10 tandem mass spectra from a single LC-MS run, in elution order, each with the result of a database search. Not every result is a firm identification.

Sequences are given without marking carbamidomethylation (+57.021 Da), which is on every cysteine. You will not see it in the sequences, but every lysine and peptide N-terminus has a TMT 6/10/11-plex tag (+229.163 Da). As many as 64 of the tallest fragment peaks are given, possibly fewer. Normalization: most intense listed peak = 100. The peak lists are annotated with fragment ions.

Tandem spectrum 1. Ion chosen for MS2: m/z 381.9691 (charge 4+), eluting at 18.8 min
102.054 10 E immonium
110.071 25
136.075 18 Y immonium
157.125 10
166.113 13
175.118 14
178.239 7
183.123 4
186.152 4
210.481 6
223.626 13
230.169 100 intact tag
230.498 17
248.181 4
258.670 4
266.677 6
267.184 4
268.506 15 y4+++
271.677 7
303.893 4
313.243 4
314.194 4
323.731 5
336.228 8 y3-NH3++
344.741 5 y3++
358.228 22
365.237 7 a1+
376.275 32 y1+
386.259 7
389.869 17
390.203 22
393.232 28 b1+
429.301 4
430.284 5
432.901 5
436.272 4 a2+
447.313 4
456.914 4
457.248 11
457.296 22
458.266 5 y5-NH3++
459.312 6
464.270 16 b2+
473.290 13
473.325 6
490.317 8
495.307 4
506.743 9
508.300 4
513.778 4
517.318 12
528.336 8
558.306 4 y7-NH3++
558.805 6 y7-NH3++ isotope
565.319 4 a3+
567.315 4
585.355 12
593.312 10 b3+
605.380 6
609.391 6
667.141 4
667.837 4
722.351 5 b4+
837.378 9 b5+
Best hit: YAEEDRRK
Assignment confidence: 0.80
Runners-up: anything else, probability 0.20

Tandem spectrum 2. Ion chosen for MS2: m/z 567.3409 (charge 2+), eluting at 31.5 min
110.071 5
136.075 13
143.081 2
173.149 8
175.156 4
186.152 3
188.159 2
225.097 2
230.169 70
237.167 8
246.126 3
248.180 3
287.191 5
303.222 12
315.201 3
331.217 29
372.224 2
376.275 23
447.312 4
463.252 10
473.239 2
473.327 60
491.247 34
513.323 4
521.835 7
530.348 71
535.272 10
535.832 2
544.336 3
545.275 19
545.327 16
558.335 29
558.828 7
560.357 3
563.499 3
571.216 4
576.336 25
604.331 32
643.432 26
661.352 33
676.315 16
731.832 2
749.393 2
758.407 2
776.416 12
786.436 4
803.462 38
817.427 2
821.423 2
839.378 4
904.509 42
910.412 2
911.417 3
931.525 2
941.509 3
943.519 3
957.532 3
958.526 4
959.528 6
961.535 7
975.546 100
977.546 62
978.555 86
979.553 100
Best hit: unknown

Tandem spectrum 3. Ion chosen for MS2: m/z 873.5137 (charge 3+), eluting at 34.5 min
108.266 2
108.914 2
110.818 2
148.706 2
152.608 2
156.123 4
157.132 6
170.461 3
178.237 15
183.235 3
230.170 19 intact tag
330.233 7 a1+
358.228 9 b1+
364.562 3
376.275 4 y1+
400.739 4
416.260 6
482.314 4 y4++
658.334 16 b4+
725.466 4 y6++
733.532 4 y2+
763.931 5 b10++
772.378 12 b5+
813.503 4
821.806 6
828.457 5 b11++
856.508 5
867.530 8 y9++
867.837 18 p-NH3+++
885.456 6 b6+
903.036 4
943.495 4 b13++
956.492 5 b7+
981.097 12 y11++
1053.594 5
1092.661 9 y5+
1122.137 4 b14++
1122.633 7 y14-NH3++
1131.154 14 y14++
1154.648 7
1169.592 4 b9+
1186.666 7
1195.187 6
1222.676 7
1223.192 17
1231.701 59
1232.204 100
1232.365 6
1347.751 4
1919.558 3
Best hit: QGQDNLANVKETEKK
Assignment confidence: 0.99
Theoretical neutral mass: 2617.5211 Da; Mass error: -0.7 ppm; Cleavages seen: 10 of 14

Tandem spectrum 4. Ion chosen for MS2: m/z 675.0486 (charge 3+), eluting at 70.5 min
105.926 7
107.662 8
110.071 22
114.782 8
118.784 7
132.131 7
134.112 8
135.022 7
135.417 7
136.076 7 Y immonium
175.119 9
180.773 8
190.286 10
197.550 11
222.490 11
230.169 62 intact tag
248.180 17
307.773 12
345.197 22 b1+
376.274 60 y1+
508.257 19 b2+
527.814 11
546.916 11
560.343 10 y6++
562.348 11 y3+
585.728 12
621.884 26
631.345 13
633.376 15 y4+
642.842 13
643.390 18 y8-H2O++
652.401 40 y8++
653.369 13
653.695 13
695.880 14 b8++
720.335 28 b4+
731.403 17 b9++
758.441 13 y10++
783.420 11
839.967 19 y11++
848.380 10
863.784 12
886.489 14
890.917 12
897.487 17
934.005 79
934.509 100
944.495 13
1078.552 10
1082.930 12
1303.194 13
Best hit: DYPDLAKEAGEK
Assignment confidence: 0.99
Theoretical neutral mass: 2022.1242 Da; Mass error: -0.1 ppm; Cleavages seen: 7 of 11

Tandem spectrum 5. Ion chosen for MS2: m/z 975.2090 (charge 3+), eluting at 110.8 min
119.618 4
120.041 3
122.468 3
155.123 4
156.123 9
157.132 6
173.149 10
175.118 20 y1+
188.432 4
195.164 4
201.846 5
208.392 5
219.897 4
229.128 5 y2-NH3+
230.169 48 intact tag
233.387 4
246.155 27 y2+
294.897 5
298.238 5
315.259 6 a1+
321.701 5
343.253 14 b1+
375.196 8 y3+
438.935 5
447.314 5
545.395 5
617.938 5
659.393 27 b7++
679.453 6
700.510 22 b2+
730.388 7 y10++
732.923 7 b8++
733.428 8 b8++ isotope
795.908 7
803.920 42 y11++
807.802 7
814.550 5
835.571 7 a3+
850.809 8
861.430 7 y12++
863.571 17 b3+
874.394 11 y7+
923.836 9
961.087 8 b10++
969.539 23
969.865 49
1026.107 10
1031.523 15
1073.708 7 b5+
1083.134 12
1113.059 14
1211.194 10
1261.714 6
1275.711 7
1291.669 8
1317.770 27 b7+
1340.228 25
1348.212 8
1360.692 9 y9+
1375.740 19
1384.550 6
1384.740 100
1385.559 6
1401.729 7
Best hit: LKYPLEDFVKENQQEEAR
Assignment confidence: 0.99
Theoretical neutral mass: 2922.6060 Da; Mass error: -0.3 ppm; Cleavages seen: 13 of 17

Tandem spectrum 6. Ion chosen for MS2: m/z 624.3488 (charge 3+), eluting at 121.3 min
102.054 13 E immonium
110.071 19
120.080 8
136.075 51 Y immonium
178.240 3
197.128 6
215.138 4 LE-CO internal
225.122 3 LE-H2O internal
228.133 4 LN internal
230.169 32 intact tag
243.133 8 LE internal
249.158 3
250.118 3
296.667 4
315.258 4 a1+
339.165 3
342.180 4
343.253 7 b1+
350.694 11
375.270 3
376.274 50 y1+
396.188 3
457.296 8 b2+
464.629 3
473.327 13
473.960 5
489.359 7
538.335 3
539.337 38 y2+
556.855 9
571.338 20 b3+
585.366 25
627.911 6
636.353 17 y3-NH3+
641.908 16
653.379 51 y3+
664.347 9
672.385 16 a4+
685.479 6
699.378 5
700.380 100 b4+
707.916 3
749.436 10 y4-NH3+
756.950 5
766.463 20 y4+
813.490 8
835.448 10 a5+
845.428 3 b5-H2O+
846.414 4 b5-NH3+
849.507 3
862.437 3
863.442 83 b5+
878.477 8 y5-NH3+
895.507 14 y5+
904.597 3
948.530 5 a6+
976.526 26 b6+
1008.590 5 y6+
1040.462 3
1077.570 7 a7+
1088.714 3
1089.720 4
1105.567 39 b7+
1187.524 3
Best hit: LNNEYLELNYK
Assignment confidence: 0.99
Theoretical neutral mass: 1870.0242 Da; Mass error: +0.2 ppm; Cleavages seen: 10 of 10

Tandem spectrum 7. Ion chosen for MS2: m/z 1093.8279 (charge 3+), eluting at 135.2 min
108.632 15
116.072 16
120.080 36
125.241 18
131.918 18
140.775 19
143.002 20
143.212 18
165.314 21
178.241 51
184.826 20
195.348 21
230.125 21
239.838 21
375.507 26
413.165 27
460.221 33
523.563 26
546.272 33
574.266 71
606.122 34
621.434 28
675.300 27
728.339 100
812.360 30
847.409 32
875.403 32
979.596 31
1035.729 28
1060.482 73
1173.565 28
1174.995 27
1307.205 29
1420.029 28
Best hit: no confident match

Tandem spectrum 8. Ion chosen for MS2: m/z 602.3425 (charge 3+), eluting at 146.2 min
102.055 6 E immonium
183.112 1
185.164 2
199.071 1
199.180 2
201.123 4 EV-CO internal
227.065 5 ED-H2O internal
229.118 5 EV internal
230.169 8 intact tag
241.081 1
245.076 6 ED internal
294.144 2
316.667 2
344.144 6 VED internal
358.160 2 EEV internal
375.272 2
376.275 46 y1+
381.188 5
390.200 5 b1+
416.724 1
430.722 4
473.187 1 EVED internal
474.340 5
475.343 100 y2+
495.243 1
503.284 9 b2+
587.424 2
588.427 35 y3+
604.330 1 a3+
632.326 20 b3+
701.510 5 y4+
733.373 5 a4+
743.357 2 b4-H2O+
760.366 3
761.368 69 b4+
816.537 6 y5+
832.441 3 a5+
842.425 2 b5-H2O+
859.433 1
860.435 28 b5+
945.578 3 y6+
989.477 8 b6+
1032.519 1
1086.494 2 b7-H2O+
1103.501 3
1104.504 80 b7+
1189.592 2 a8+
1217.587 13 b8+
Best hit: CLEEVEDLIVK
Assignment confidence: 0.99
Theoretical neutral mass: 1804.0058 Da; Mass error: -0.1 ppm; Cleavages seen: 10 of 10

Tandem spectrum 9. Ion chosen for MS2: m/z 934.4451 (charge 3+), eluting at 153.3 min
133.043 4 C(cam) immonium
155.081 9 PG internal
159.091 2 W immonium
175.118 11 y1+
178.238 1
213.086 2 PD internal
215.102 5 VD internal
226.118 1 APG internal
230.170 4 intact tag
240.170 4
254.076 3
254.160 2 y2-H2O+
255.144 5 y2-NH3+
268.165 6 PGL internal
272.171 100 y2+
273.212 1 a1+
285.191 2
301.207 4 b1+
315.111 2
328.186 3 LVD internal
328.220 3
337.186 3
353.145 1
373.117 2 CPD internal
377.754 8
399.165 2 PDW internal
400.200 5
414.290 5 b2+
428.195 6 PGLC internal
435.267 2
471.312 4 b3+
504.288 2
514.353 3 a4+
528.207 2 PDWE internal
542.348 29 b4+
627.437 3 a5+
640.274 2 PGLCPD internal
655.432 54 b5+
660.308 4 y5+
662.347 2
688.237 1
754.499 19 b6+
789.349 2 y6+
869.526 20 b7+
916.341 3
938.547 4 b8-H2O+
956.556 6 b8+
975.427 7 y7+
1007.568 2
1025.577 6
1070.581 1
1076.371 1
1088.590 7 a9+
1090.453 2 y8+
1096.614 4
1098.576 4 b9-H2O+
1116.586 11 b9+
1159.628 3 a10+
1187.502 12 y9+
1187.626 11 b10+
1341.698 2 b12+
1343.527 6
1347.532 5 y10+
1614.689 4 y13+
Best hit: ALGALVDSCAPGLCPDWESWDPR
Assignment confidence: 0.99
Theoretical neutral mass: 2800.3152 Da; Mass error: -0.6 ppm; Cleavages seen: 19 of 22

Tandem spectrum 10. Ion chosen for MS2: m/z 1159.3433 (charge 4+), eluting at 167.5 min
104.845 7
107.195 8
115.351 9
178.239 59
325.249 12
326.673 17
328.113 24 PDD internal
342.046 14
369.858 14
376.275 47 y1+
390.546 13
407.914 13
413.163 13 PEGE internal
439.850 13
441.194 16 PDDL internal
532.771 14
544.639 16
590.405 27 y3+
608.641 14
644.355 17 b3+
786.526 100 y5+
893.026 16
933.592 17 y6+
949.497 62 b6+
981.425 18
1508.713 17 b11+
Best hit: DIWFGTPEGEFVSMGIISDGNPYGVPDDLLYSFPVTIK
Assignment confidence: 0.60
Runners-up: anything else, probability 0.40

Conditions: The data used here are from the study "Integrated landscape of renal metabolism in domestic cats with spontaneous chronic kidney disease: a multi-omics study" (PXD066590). organism=Felis catus. Experimental condition: material: kidney cortex. The digesting enzyme was trypsin. Measurements were performed with Orbitrap Fusion Lumos as the instrument.